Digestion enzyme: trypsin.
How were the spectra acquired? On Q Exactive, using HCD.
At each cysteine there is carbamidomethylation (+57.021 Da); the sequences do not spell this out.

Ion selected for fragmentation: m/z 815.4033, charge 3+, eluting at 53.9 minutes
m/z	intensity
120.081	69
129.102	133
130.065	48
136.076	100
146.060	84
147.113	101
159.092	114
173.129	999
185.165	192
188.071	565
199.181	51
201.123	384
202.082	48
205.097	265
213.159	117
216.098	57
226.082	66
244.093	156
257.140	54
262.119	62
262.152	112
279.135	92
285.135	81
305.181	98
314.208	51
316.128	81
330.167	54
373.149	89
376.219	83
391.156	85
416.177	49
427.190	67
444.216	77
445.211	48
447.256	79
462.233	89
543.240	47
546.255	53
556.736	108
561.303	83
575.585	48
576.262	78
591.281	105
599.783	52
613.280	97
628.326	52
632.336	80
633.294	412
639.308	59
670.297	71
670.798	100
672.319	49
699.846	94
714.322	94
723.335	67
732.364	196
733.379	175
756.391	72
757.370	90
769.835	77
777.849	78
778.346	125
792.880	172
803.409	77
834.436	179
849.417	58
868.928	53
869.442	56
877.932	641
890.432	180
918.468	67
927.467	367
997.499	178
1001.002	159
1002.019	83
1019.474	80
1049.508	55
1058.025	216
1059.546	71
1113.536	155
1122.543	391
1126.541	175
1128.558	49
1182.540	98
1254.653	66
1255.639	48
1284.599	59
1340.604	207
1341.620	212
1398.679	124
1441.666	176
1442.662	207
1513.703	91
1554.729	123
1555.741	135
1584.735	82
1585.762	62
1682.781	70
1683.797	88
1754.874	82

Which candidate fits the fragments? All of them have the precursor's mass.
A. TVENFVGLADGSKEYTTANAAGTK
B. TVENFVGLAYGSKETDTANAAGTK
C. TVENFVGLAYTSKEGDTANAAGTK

Final answer: A, TVENFVGLADGSKEYTTANAAGTK.

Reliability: 99%
Peak identities: 120.081 -> immonium F; 129.102 -> y1-H2O; 136.076 -> immonium Y; 147.113 -> y1; 173.129 -> a2; 201.123 -> b2; 216.098 -> internal EN-CO; 226.082 -> internal EN-H2O; 244.093 -> internal EN; 262.119 -> internal NF; 305.181 -> y3; 330.167 -> b3; 376.219 -> y4; 427.190 -> b4-NH3; 444.216 -> b4; 447.256 -> y5; 561.303 -> y6; 591.281 -> b5; 632.336 -> y7; 699.846 -> y14++; 733.379 -> y8; 757.370 -> y15++; 792.880 -> y16++; 834.436 -> y9; 849.417 -> y17++; 868.928 -> y18-H2O++; 877.932 -> y18++; 918.468 -> y19-H2O++; 927.467 -> y19++; 997.499 -> y10; 1001.002 -> y20++; 1049.508 -> y21-NH3++; 1058.025 -> y21++; 1113.536 -> y22-H2O++; 1122.543 -> y22++; 1126.541 -> y11; 1254.653 -> y12; 1398.679 -> y14; 1513.703 -> y15; 1584.735 -> y16; 1754.874 -> y18